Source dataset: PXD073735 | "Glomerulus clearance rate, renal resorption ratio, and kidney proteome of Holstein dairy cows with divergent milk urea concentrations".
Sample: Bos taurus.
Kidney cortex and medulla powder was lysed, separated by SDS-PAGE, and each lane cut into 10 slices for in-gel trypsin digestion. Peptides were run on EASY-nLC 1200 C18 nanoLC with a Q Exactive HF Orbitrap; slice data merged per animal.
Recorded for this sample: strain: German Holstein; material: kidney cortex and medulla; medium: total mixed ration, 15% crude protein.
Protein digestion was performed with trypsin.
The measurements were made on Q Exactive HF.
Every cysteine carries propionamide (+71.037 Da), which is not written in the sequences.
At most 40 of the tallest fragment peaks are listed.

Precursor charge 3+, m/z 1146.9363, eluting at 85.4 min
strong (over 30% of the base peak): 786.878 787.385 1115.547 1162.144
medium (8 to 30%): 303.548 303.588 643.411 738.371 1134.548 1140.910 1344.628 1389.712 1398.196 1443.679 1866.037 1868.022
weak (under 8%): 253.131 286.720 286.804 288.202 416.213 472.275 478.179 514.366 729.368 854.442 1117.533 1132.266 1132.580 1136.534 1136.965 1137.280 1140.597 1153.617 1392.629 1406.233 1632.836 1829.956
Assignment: SAKPSRPEFDWRDPLLLEEQLTADEILIR as its M+1 isotope - 40%
Precursor neutral mass: 3437.787 Da (M+1 peak)
Peak annotations: 288.202 is y2, 514.366 is y4, 643.411 is y5, 729.368 is b12^2, 786.878 is b13^2, 787.385 is b13^2 iso1, 1115.547 is b10, 1140.597 is precursor-H2O^3, 1140.910 is precursor-NH3^3, 1153.617 is y19-NH3^2, 1162.144 is y19^2, 1389.712 is b24-NH3^2, 1398.196 is b24^2, 1406.233 is y23^2, 1866.037 is y16